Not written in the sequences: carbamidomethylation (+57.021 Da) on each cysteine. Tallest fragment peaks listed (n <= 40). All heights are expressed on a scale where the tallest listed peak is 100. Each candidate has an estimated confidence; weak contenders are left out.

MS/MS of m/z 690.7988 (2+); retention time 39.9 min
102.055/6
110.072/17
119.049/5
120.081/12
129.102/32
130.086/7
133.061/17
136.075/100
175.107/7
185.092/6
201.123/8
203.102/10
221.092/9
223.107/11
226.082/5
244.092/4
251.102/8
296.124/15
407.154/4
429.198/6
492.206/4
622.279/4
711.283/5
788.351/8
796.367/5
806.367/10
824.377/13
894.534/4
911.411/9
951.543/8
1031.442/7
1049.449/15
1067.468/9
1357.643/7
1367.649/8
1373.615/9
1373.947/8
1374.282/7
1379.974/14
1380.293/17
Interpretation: TTSGYSGGLSSSYGG
Probability: 0.90
PTMs: none; Calculated mass: 1379.5841 Da; Share of listed intensity explained: 52%; Backbone bonds with an ion: 5 of 14; Organism: Mus musculus
Peak labels: [(133.061, "y2"), (136.075, "imm Y"), (175.107, "a2"), (185.092, "b2-H2O"), (201.123, "int. LS"), (203.102, "b2"), (221.092, "int. GY"), (223.107, "int. YS-CO"), (251.102, "int. YS"), (296.124, "y3"), (492.206, "b5-H2O"), (806.367, "b9-H2O"), (824.377, "b9"), (911.411, "b10"), (1067.468, "b12-H2O")]

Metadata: Taxon: Mus musculus. No digest: the peptides were measured without adding a protease. The peptides were measured on Q Exactive.